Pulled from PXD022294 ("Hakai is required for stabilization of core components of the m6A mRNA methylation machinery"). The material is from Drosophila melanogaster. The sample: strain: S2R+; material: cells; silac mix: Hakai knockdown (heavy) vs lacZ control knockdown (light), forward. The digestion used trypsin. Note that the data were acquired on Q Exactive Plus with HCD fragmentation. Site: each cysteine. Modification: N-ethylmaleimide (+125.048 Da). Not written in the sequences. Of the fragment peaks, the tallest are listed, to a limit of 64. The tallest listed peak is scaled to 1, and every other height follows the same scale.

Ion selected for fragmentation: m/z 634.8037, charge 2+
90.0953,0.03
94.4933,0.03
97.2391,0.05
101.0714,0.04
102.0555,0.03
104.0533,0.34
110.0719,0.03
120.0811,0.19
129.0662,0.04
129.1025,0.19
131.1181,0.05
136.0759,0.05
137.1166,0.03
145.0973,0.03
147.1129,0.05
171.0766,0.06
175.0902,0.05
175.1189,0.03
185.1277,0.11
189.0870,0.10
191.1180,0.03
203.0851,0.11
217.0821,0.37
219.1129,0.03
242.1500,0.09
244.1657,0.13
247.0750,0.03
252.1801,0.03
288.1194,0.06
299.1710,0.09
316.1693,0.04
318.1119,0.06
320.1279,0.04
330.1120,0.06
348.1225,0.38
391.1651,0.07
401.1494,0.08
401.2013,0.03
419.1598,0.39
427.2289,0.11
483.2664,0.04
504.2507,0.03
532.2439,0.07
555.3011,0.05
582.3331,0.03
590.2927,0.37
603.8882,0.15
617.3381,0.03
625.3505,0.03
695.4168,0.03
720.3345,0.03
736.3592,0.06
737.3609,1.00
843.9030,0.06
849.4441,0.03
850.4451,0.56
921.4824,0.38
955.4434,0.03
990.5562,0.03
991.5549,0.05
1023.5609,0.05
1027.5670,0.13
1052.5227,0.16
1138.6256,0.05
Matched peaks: 185.1277 [y1 +R(+10)] | 299.1710 [y2 +N] | 427.2289 [y3 +Q] | 590.2927 [y4 +Y] | 737.3609 [y5 +F] | 850.4451 [y6 +I] | 921.4824 [y7 +A] | 1052.5227 [y8 +M] | 217.0821 [b2 +TD] | 348.1225 [b3 +M] | 419.1598 [b4 +A] | 532.2439 [b5 +I] | 720.3345 [y5-NH3] | 330.1120 [b3-H2O] | 401.1494 [b4-H2O] | 189.0870 [a2] | 320.1279 [a3] | 391.1651 [a4] | 504.2507 [a5] | 175.0902 [int MA-CO] | 203.0851 [int MA] | 247.0750 [int DM] | 316.1693 [int MAI] | 318.1119 [int DMA] | 101.0714 [Imm-Q] | 104.0533 [Imm-M] | 120.0811 [Imm-F] | 136.0759 [Imm-Y]
Proposed sequence: TDMAIFYQNR(+10)
How sure: very high, 99%
Elemental formula: C49[13C]6H83N11[15N]4O17S; Calculated mass: 1267.5895 Da; Intensity explained: 74%; Stretches of unproven order: T1-D2